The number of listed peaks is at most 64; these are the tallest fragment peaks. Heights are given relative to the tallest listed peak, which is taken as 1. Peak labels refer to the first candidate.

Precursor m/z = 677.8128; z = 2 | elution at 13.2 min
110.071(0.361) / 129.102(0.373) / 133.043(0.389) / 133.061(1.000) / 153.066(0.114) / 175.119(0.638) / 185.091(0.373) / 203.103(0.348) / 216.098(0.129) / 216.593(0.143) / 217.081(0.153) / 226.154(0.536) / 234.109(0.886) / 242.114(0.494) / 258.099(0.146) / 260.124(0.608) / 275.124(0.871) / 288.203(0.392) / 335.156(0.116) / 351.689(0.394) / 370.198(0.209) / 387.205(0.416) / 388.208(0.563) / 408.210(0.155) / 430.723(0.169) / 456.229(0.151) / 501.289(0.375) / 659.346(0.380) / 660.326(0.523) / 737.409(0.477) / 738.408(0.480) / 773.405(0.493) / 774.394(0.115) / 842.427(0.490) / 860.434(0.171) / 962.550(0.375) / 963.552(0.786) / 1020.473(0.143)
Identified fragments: 133.06: y1 | 234.11: y2 | 335.16: y3 | 275.12: b2 | 388.21: b3 | 501.29: b4 | 351.69: b6 2+ | 773.41: b7 | 387.21: b7 2+ | 860.43: b8 | 430.72: b8 2+ | 1020.47: b9 | 216.10: y2-H2O | 217.08: y2-NH3 | 370.20: b3-H2O | 842.43: b8-H2O | 185.09: int(TT-H2O) | 203.10: int(TT) | 110.07: immonium H | 133.04: immonium C(cam)
Likeliest peptide: HHILSNASC(cam)TTN
Probability correct: 0.99
Next best: none
Molecular formula: C54H87N19O20S; Bonds covered: 9 of 11; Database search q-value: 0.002; Source protein: Glyceraldehyde-3-phosphate dehydrogenase A (gapA, Q0RH05); Position in protein: 146-157; Organism: Frankia alni; Measured neutral mass: 1353.611 Da

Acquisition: The material is from Frankia alni ACN14a. Experimental condition: strain: ACN14a. The proteins had been digested by trypsin. Measurements were performed with Q Exactive as the instrument.